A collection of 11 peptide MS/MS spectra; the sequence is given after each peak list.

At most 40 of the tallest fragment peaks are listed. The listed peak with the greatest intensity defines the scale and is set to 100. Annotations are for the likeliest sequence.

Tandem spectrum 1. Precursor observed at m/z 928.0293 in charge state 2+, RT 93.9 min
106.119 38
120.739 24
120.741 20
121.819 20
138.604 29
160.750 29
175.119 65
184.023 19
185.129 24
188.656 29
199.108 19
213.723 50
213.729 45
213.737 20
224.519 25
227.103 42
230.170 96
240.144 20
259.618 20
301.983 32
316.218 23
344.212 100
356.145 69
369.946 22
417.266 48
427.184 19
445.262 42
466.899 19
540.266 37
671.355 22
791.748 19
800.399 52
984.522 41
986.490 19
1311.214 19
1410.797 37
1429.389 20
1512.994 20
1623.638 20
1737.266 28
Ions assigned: 175.119 = y1 +R, 1410.797 = y13, 344.212 = b1 +(tmt)-N, 445.262 = b2 +T, 671.355 = b4 +PE, 800.399 = b5 +E, 984.522 = b7 +IA, 316.218 = a1, 417.266 = a2, 356.145 = int PEE, 540.266 = int PEEIA, 230.170 = tag ion
ID: (tmt)-NTPEEIALATVQALR 0.90
Modifications: a TMT 6/10/11-plex tag on the N-terminus
Monoisotopic mass: 1854.0414 Da
Precursor mass error: +1.4 ppm
Matched intensity: 47%

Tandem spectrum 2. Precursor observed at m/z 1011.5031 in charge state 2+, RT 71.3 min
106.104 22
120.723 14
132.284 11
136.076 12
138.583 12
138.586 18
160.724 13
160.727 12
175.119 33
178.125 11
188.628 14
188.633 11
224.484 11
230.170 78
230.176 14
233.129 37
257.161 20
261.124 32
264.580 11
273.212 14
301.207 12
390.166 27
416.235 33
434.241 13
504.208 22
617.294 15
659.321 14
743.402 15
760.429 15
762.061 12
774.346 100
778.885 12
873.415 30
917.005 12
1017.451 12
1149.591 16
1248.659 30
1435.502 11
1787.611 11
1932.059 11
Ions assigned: 175.119 = y1 +R, 760.429 = y7, 1149.591 = y10 +PYE, 1248.659 = y11 +V, 301.207 = b1 +(tmt)-A, 416.235 = b2 +D, 659.321 = b4 +NE, 774.346 = b5 +D, 873.415 = b6 +V, 257.161 = y2-NH3, 743.402 = y7-NH3, 273.212 = a1, 233.129 = int PY-CO, 261.124 = int PY, 390.166 = int PYE, 504.208 = int PYEN, 617.294 = int PYENL, 136.076 = imm(Y), 230.170 = tag ion
ID: (tmt)-ADNEDVPYENLSTAVR 0.90
Modifications: a TMT 6/10/11-plex tag on the N-terminus
Monoisotopic mass: 2020.9905 Da
Precursor mass error: +0.6 ppm
Matched intensity: 67%

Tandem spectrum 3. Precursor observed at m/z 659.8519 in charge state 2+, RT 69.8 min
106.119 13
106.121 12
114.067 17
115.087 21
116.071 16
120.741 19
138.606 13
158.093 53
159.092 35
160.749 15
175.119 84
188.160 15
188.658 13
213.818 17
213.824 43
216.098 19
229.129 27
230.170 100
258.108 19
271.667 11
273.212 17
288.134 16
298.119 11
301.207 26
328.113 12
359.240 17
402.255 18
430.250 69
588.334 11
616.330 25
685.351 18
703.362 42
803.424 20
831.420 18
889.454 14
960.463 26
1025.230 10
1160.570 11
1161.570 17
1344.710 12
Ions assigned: 175.119 = y1 +R, 359.240 = y3 +LA, 889.454 = y7, 301.207 = b1 +(tmt)-A, 430.250 = b2 +E, 616.330 = b3 +W, 703.362 = b4 +S, 831.420 = b5 +Q, 960.463 = b6 +E, 158.093 = y1-NH3, 229.129 = y2-NH3, 685.351 = b4-H2O, 273.212 = a1, 402.255 = a2, 588.334 = a3, 803.424 = a5, 216.098 = int SQ, 258.108 = int QE, 159.092 = imm(W), 230.170 = tag ion
ID: (tmt)-AEWSQELAR 0.99
Modifications: a TMT 6/10/11-plex tag on the N-terminus
Monoisotopic mass: 1317.6880 Da
Precursor mass error: +0.9 ppm
Matched intensity: 68%

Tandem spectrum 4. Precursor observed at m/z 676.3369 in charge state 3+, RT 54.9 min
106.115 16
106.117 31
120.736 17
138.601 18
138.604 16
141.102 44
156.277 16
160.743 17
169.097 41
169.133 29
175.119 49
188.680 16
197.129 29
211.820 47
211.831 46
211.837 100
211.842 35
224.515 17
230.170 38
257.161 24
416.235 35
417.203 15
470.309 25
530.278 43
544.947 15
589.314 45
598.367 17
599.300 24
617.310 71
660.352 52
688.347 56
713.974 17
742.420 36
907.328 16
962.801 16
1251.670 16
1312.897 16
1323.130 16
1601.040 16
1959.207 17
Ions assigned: 175.119 = y1 +R, 470.309 = y4 +PVV, 598.367 = y6 +GA, 742.420 = y8 +GS, 416.235 = b2 +(tmt)-AD, 530.278 = b3 +N, 617.310 = b4 +S, 688.347 = b5 +A, 257.161 = y2-NH3, 599.300 = b4-H2O, 589.314 = a4, 660.352 = a5, 230.170 = tag ion
ID: (tmt)-ADNSAPAAQDDGSGAPVVR 0.90
Modifications: a TMT 6/10/11-plex tag on the N-terminus
Monoisotopic mass: 2025.9919 Da
Precursor mass error: -1.5 ppm
Matched intensity: 43%

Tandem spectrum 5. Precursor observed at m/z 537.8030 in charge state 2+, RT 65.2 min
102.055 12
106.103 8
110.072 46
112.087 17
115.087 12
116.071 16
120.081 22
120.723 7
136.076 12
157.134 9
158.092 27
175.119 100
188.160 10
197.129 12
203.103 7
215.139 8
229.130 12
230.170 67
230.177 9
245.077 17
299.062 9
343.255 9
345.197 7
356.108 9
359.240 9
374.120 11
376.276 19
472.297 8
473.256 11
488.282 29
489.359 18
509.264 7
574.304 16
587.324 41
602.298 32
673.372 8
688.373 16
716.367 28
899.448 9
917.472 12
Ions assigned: 175.119 = y1 +R, 359.240 = y3 +IA, 488.282 = y4 +E, 343.255 = b1 +(tmt)-I, 472.297 = b2 +E, 587.324 = b3 +D, 716.367 = b4 +E, 158.092 = y1-NH3, 229.130 = y2-NH3, 688.373 = a4, 356.108 = int EDE-H2O, 374.120 = int EDE, 102.055 = imm(E), 112.087 = imm(R-NH3), 230.170 = tag ion
ID: (tmt)-IEDEIAR 0.99
Modifications: a TMT 6/10/11-plex tag on the N-terminus
Monoisotopic mass: 1073.5920 Da
Precursor mass error: -0.5 ppm
Matched intensity: 54%

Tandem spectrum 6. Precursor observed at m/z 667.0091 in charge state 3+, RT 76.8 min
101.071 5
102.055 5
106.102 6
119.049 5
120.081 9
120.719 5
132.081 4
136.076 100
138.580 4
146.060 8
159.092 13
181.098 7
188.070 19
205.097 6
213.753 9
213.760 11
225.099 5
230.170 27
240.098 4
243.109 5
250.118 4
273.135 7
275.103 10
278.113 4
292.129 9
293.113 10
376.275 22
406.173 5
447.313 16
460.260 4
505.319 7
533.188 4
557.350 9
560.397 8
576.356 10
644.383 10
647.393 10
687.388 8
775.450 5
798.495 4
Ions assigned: 376.275 = y1 +K(tmt), 505.319 = y2 +E, 576.356 = y3 +A, 647.393 = y4 +A, 775.450 = y5 +Q, 293.113 = b2 +(ac)-SY, 275.103 = b2-H2O, 102.055 = a1, 243.109 = int QN, 250.118 = int NY-CO, 278.113 = int NY, 292.129 = int YQ, 406.173 = int YQN, 101.071 = imm(Q), 136.076 = imm(Y), 159.092 = imm(W), 230.170 = tag ion
ID: (ac)-SYQNWLNYLQAAEK(tmt) 0.90
Modifications: acetylation on the N-terminus and a TMT 6/10/11-plex tag on K14
Monoisotopic mass: 1998.0050 Da
Precursor mass error: +0.2 ppm
Matched intensity: 59%

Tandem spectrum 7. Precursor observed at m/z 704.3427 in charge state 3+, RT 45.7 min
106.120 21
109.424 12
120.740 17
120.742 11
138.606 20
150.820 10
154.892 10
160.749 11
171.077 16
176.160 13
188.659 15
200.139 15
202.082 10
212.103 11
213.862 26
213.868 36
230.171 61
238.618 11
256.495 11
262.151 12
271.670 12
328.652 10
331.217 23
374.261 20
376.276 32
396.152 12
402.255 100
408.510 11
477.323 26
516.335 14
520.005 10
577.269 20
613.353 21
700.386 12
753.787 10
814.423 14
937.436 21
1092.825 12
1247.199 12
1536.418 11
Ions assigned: 262.151 = y2 +SR, 577.269 = y5 +NSN, 937.436 = y9, 331.217 = b1 +(tmt)-T, 402.255 = b2 +A, 613.353 = b4 +PN, 700.386 = b5 +S, 814.423 = b6 +N, 374.261 = a2, 230.171 = tag ion
ID: (tmt)-TAPNSNSTATSTTANSNSR 0.90
Modifications: a TMT 6/10/11-plex tag on the N-terminus
Monoisotopic mass: 2110.0090 Da
Precursor mass error: -1.3 ppm
Matched intensity: 40%
Protein's organism: Drosophila melanogaster

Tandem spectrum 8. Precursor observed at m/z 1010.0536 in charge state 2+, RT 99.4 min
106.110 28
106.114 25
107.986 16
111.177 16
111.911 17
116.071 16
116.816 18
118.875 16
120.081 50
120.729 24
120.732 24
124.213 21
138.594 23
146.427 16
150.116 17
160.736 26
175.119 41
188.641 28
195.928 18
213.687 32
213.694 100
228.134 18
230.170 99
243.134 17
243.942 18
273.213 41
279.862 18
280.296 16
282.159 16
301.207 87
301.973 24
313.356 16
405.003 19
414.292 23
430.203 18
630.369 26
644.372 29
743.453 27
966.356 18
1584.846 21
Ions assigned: 175.119 = y1 +R, 644.372 = y5, 301.207 = b1 +(tmt)-A, 414.292 = b2 +L, 630.369 = b4 +ES, 743.453 = b5 +L, 1584.846 = b13-H2O, 273.213 = a1, 120.081 = imm(F), 230.170 = tag ion
ID: (tmt)-ALESLVGFVDDVQLER 0.90
Modifications: a TMT 6/10/11-plex tag on the N-terminus
Monoisotopic mass: 2018.0887 Da
Precursor mass error: +1.9 ppm
Matched intensity: 39%
Protein's organism: Drosophila melanogaster

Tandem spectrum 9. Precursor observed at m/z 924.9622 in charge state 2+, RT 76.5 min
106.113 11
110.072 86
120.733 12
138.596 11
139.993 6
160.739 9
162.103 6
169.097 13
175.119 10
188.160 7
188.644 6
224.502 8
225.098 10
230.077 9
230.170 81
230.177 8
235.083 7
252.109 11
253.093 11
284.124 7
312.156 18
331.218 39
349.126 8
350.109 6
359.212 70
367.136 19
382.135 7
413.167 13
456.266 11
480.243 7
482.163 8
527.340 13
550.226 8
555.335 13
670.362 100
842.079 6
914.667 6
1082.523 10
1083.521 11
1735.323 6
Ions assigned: 359.212 = b1 +(tmt)-E, 456.266 = b2 +P, 555.335 = b3 +V, 670.362 = b4 +D, 1082.523 = b8, 331.218 = a1, 527.340 = a3, 169.097 = int PA, 225.098 = int DH-CO, 230.077 = int ND, 252.109 = int HN, 253.093 = int DH, 284.124 = int DPA, 312.156 = int PVD, 367.136 = int DHN, 382.135 = int EDH, 413.167 = int DPAE, 480.243 = int PVDPA, 482.163 = int DHND, 550.226 = int PAEDH, 110.072 = imm(H), 230.170 = tag ion, 1083.521 = b8 isotope
ID: (tmt)-EPVDPAEDHNDILGV 0.90
Modifications: a TMT 6/10/11-plex tag on the N-terminus
Monoisotopic mass: 1847.9104 Da
Precursor mass error: -0.3 ppm
Matched intensity: 81%
Protein's organism: Drosophila melanogaster

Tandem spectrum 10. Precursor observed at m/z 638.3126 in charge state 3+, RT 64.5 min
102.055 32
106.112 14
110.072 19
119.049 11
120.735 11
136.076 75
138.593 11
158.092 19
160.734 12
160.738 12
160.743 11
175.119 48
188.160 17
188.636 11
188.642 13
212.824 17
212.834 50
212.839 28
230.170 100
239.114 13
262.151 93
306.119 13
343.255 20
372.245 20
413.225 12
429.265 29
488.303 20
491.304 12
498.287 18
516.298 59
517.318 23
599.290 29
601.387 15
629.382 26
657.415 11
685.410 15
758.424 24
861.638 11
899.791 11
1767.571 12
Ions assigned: 175.119 = y1 +R, 413.225 = y3 +HT, 599.290 = y5 +GE, 372.245 = b2 +(tmt)-AA, 429.265 = b3 +G, 516.298 = b4 +S, 629.382 = b5 +L, 758.424 = b6 +E, 158.092 = y1-NH3, 498.287 = b4-H2O, 488.303 = a4, 601.387 = a5, 102.055 = imm(E), 110.072 = imm(H), 136.076 = imm(Y), 230.170 = tag ion
ID: (tmt)-AAGSLEETYYGEHTR 0.99
Modifications: a TMT 6/10/11-plex tag on the N-terminus
Monoisotopic mass: 1911.9166 Da
Precursor mass error: -0.3 ppm
Matched intensity: 55%
Protein's organism: Drosophila melanogaster

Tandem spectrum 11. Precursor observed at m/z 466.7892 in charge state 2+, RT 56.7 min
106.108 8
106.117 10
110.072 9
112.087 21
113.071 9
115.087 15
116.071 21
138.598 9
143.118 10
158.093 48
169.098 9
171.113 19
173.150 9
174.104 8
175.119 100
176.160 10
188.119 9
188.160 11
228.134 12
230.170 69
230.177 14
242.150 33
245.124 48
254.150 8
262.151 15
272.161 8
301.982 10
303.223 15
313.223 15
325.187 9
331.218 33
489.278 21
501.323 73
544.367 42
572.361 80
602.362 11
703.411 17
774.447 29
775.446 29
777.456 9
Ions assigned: 175.119 = y1 +R, 262.151 = y2 +S, 489.278 = y5 +GAV, 602.362 = y6 +L, 331.218 = b1 +(tmt)-T, 501.323 = b3 +LG, 572.361 = b4 +A, 158.093 = y1-NH3, 245.124 = y2-NH3, 303.223 = a1, 544.367 = a4, 143.118 = int LG-CO, 171.113 = int LG, 228.134 = int GAV, 242.150 = int LGA, 112.087 = imm(R-NH3), 230.170 = tag ion
ID: (tmt)-TLGAVSR 0.98
Modifications: a TMT 6/10/11-plex tag on the N-terminus
Monoisotopic mass: 931.5654 Da
Precursor mass error: -1.6 ppm
Matched intensity: 70%
Protein's organism: Drosophila melanogaster

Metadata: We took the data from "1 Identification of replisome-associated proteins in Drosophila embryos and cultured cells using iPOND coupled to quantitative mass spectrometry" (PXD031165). The sample under study is from Drosophila melanogaster. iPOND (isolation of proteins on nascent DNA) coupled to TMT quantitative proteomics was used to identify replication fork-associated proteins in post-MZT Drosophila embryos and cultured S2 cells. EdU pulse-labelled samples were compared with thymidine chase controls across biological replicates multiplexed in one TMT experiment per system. Peptides were generated by digestion with trypsin. Fragmentation = HCD.